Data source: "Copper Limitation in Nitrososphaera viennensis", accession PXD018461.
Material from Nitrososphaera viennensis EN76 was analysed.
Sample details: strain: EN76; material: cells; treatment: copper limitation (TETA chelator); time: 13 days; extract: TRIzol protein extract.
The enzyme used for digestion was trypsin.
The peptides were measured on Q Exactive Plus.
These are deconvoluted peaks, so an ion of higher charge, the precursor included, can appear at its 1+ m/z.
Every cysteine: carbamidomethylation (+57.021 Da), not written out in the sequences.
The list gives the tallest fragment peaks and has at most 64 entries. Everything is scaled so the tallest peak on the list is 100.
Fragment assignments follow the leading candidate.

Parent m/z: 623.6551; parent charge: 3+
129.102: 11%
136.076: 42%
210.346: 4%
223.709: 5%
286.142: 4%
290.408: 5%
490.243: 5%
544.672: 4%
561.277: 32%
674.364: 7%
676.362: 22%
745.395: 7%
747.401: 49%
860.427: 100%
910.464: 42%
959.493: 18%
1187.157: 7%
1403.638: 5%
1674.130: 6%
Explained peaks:
676.362 → y6
747.401 → y7 +A
910.464 → y8 +Y
490.243 → b4
561.277 → b5 +A
674.364 → b6 +I
745.395 → b7 +A
860.427 → b8 +D
959.493 → b9 +V
129.102 → y1-H2O
286.142 → internal ADV
136.076 → imm(Y)
Candidate: ARFDAIADVYAEQSGKK, 99%
PTMs: none
Molecular formula: C82H129N23O27
Calculated monoisotopic mass: 1867.9428 Da
Intensity explained: 91%
Backbone bonds with an ion: 8 of 16
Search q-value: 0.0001
From protein: Peptidase M3A/M3B catalytic domain-containing protein (NVIE_007480, A0A060HN31)
Location: 136-152